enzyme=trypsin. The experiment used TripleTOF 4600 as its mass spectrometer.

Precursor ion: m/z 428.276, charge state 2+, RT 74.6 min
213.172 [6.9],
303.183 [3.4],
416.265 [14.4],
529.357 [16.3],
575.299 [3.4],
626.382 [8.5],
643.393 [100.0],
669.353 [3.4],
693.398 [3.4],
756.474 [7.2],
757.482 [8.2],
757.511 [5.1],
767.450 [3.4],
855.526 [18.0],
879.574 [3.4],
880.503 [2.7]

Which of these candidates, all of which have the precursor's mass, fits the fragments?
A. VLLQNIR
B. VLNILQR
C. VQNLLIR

Chosen: B (VLNILQR). b and y ions with a match: 2 for A, 4 for B and 1 for C.

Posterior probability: 98%
Ion assignments: y2 (303.183); y3 (416.265); y5 (643.393); y6 (756.474)